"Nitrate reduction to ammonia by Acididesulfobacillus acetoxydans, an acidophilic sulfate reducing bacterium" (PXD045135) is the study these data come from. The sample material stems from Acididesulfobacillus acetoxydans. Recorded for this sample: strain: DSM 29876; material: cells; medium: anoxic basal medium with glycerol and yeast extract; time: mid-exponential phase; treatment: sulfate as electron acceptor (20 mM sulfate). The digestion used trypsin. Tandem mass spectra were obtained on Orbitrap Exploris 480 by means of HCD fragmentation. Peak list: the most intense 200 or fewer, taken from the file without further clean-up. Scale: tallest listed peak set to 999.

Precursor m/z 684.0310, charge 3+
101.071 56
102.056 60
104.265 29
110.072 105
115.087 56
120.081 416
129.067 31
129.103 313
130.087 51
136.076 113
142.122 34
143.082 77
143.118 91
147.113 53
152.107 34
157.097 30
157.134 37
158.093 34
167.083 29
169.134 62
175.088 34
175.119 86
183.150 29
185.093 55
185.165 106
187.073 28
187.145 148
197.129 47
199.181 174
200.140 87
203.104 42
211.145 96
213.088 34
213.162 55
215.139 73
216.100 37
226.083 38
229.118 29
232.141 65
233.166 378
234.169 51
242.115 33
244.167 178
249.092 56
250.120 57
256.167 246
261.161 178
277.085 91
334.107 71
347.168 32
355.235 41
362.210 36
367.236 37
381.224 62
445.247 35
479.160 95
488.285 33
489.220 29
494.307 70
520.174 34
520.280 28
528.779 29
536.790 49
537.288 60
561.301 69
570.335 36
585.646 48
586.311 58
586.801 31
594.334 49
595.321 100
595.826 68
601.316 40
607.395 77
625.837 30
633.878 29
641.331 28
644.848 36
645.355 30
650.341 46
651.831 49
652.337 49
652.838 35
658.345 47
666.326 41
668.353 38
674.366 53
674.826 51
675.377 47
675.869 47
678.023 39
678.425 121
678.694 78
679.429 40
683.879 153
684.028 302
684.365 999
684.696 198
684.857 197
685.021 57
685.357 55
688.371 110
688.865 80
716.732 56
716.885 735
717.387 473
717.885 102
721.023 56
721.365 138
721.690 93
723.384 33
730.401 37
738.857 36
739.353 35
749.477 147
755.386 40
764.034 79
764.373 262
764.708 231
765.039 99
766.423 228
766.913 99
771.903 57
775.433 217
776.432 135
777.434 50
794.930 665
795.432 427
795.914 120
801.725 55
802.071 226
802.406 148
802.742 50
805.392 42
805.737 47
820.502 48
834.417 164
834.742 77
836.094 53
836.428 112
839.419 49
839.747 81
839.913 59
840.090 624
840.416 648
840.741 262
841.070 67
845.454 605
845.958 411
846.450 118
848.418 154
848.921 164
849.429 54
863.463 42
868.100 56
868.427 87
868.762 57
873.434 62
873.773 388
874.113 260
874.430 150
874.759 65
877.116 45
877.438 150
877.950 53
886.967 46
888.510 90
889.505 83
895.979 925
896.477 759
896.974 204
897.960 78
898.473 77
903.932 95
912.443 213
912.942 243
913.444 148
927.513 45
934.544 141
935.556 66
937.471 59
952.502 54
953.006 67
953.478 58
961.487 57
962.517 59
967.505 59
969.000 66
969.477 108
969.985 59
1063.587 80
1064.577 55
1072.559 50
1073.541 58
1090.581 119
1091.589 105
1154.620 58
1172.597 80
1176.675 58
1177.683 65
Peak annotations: 147.113 = y1+ | 244.167 = y2+ | 381.224 = y3+ | 494.307 = y4+ | 607.395 = y5+ | 678.425 = y6+ | 749.477 = y7+ | 820.502 = y8+ | 934.544 = y9+ | 1063.587 = y10+ | 1176.675 = y11+ | 755.386 = y14++ | 848.418 = y16++ | 897.960 = y17++ | 143.082 = b2+ | 256.167 = b3+ | 355.235 = b4+ | 952.502 = b19++ | 129.103 = y1-H2O+ | 130.087 = y1-NH3+ | 644.848 = y12-NH3++ | 839.419 = y16-H2O++ | 839.913 = y16-NH3++ | 969.477 = b10-H2O+ | 115.087 = a2+ | 678.023 = p-H2O+++ | 684.028 = p+++ | 102.056 = Imm-E | 110.072 = Imm-H | 645.355 = y12-NH3++ iso1 | 679.429 = y6+ iso1 | 848.921 = y16++ iso1 | 849.429 = y16++ iso2 | 953.006 = b19++ iso1 | 1177.683 = y11+ iso1
Shortlist:
1. AAIVGEM[Oxidation]GELENAAAILHPK	confident
Modifications: oxidation on M7 | Monoisotopic mass: 2049.0565 Da | Matched intensity: 14% | Bonds covered: 15 of 19 | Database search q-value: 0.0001 | Species: Acididesulfobacillus acetoxydans | Neutral mass: 2049.071 Da | Order not shown by the fragments: G5-E6, M7-E9